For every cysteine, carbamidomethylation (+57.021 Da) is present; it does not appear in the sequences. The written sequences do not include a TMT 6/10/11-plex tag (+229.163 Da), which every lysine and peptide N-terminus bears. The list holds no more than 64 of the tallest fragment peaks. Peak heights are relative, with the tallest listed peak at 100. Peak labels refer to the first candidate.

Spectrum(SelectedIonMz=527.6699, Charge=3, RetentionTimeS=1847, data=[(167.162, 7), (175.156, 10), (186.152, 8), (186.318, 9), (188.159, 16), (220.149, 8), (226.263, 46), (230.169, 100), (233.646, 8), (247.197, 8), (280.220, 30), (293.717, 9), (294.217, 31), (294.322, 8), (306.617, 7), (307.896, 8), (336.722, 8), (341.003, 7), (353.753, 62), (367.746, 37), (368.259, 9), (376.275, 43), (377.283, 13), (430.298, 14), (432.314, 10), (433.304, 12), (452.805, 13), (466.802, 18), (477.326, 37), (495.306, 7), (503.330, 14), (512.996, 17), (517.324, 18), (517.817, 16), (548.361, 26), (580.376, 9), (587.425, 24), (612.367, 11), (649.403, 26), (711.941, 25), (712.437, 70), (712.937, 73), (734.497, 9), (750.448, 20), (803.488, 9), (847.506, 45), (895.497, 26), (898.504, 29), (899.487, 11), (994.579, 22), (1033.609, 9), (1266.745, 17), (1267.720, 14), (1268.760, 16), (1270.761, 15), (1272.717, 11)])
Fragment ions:
mz,ion
376.275,y1
477.326,y2
548.361,y3
649.403,y4
750.448,y5
847.506,y6
994.579,y7
587.425,b1
294.217,b1(2+)
734.497,b2
367.746,b2(2+)
466.802,b4(2+)
517.324,b5(2+)
230.169,cleaved tag
ID: KFPTTATK
Assignment confidence: 99%
Modifications: only the fixed ones
Molecular formula: C65[13C]12H128N13[15N]3O18
Theoretical neutral mass: 1579.9906 Da
Precursor error: -1.7 ppm
Intensity explained: 38%
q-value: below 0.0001
Neutral mass: 1579.988 Da
Residues the ladder does not order: none

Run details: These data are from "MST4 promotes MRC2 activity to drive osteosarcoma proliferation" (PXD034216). Species sampled: Homo sapiens. Conditions of this sample: strain: SaOS-2; material: osteosarcoma cells; tmt mix: MST4 overexpression and empty vector control, three replicates each. Proteolytic enzyme: trypsin. Fragmentation: HCD; instrument: Orbitrap Fusion.